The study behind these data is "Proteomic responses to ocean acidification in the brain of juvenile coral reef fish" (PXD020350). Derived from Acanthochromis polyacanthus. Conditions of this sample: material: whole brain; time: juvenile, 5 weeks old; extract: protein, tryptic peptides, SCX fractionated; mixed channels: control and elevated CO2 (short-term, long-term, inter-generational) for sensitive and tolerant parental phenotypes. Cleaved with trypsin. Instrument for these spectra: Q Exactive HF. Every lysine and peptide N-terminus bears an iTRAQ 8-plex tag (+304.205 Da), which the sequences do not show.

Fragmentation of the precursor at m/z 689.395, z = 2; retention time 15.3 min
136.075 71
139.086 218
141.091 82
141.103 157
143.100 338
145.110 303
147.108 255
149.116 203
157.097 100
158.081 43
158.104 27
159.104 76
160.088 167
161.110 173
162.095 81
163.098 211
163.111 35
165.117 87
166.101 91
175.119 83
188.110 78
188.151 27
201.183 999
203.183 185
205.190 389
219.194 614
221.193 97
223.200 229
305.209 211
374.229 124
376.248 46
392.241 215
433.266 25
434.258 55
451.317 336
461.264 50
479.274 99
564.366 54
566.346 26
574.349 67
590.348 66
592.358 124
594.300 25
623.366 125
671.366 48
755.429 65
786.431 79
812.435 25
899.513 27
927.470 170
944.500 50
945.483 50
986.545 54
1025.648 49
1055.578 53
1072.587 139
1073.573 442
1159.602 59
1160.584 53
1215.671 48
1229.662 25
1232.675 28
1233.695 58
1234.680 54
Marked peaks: imm(Y) = 136.075, b1 = 392.241, y1 = 451.317, b2-H2O = 461.264, b2 = 479.274, a3 = 564.366, y2 = 566.346, b3-H2O = 574.349, b3 = 592.358, y3 = 623.366, b4 = 755.429, y4 = 786.431, b5 = 812.435, y5 = 899.513, b6 = 927.470, y6 = 986.545
Sequences that fit:
#1 SSLYGDK | confident
Mods: only the fixed ones
Share of listed intensity explained: 18%
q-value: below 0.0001
Protein match: TBC1 domain family, member 10b (A0A3Q1FDH2)
Order taken from the database: none